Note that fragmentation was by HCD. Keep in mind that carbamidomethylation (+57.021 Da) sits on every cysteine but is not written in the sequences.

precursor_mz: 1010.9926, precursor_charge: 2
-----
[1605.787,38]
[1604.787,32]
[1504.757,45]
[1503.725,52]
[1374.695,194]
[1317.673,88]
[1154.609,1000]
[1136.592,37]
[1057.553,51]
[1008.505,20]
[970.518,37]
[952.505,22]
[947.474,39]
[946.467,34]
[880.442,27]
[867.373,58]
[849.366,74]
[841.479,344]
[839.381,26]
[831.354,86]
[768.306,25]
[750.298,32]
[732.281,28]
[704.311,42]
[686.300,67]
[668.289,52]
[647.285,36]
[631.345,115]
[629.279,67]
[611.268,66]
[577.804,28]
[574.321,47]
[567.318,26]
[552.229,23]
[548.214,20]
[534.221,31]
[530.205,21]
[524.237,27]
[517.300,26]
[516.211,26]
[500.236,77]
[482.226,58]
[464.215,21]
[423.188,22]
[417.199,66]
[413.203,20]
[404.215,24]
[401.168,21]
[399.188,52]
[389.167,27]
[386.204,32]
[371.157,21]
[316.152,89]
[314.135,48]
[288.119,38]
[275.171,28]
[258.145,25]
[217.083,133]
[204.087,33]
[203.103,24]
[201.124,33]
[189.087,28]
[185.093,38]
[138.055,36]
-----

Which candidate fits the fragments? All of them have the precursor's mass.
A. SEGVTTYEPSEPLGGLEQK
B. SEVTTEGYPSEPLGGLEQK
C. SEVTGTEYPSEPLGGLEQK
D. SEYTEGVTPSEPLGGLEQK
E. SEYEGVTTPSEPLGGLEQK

The peptide is SEVTTEGYPSEPLGGLEQK (B). How many b and y ions does each candidate match? 12 for A, 20 for B, 17 for C, 12 for D and 12 for E.

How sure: very high, 99%
Peak assignments:
m/z 185.093: int. PS
m/z 189.087: a2
m/z 201.124: int. VT
m/z 203.103: int. TT
m/z 217.083: b2
m/z 258.145: y2-NH3
m/z 275.171: y2
m/z 288.119: int. TEG
m/z 314.135: int. PSE
m/z 316.152: b3
m/z 386.204: y3-H2O
m/z 389.167: int. TTEG
m/z 399.188: b4-H2O
m/z 404.215: y3
m/z 417.199: b4
m/z 500.236: b5-H2O
m/z 517.300: y4
m/z 567.318: int. PLGGLE
m/z 574.321: y5
m/z 577.804: y11 2+
m/z 629.279: b6-H2O
m/z 631.345: y6
m/z 647.285: b6
m/z 686.300: b7-H2O
m/z 704.311: b7
m/z 839.381: a8
m/z 841.479: y8
m/z 849.366: b8-H2O
m/z 867.373: b8
m/z 952.505: y9-H2O
m/z 970.518: y9
m/z 1057.553: y10
m/z 1136.592: y11-H2O
m/z 1154.609: y11
m/z 1317.673: y12
m/z 1374.695: y13
m/z 1503.725: y14
m/z 1604.787: y15
m/z 1605.787: y15 iso1